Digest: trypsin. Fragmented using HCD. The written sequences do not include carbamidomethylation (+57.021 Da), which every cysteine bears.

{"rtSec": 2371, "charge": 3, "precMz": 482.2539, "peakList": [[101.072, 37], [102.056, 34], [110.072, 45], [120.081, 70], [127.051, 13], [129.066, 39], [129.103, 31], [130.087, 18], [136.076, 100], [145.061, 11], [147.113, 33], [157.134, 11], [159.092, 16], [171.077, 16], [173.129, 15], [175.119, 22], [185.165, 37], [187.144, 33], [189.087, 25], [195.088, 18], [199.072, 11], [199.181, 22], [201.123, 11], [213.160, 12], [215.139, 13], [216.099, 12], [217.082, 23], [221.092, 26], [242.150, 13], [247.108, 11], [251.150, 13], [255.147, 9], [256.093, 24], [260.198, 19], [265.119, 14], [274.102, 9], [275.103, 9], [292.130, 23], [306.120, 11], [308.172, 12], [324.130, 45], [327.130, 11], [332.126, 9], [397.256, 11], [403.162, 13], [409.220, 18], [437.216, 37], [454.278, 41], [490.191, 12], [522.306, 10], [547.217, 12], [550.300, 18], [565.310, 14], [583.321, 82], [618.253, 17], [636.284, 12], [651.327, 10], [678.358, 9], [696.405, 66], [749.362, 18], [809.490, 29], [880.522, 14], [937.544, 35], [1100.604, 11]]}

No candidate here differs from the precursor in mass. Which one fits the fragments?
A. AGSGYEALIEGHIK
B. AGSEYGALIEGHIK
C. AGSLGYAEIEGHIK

Which one? B, AGSEYGALIEGHIK.

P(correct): 99%
Identified fragments: 101.072 is a2 | 102.056 is E immonium | 110.072 is H immonium | 127.051 is internal-GS-H2O | 129.066 is b2 | 129.103 is y1-H2O | 130.087 is y1-NH3 | 136.076 is Y immonium | 145.061 is internal-GS | 147.113 is y1 | 189.087 is internal-SE-CO | 195.088 is internal-GH | 199.072 is internal-SE-H2O | 216.099 is b3 | 217.082 is internal-SE | 221.092 is internal-YG | 242.150 is internal-GAL | 251.150 is internal-HI | 256.093 is internal-GSE-H2O | 260.198 is y2 | 274.102 is internal-GSE | 292.130 is internal-YGA | 306.120 is internal-EGH-H2O | 308.172 is internal-GHI | 324.130 is internal-EGH | 327.130 is b4-H2O | 397.256 is y3 | 437.216 is internal-IEGH | 454.278 is y4 | 490.191 is b5-H2O | 547.217 is b6-H2O | 565.310 is y5-H2O | 583.321 is y5 | 618.253 is b7-H2O | 678.358 is y13-H2O²⁺ | 696.405 is y6 | 809.490 is y7 | 880.522 is y8 | 937.544 is y9 | 1100.604 is y10